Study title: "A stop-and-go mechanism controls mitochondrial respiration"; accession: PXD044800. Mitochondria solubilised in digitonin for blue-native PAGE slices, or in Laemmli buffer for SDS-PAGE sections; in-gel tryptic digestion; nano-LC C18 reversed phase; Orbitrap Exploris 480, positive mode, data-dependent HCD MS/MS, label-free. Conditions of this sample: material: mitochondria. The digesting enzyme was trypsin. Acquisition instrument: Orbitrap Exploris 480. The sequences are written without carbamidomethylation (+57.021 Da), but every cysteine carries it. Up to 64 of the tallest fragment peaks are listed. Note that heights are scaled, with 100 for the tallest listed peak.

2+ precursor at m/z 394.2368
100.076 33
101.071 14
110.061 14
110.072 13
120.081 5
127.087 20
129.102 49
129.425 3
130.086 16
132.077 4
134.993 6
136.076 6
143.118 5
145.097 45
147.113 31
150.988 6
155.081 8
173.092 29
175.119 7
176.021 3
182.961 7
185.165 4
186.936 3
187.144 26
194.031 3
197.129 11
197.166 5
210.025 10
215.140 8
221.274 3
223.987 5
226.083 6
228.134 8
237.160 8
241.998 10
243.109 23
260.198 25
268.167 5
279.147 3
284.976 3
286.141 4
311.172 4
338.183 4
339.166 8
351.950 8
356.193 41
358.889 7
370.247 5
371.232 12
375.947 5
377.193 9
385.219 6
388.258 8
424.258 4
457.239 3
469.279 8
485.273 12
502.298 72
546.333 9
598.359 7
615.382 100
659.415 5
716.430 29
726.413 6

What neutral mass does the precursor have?
A neutral mass of 786.459 Da follows from (m/z − 1.00728) × 2.

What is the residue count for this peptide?
7 residues.

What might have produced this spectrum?
ATLNQIK
Match confidence: confident, 99%

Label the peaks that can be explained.
615.382 = y5 | 502.298 = y4 | 129.102 = y1-H2O | 145.097 = a2 | 356.193 = internal-LNQ | 147.113 = y1 | 173.092 = b2 | 716.430 = y6 | 187.144 = internal-TL-CO | 260.198 = y2 | 243.109 = internal-NQ | 130.086 = y1-NH3 | 101.071 = Q immonium | 371.232 = y3-NH3 | 485.273 = y4-NH3 | 197.129 = internal-TL-H2O | 469.279 = internal-LNQI | 215.140 = internal-TL | 388.258 = y3 | 155.081 = b2-H2O | 228.134 = internal-LN | 598.359 = y5-NH3 | 370.247 = y3-H2O | 268.167 = b3-H2O | 457.239 = internal-TLNQ

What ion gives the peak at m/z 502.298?
m/z 502.298 is labelled y4, which refers to the last 4 residues (NQIK), charge 1+.

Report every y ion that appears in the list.
y1, y2, y3, y4, y5 and y6.

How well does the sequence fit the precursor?
Against the calculated m/z of 394.2373, the error is -1.1 ppm.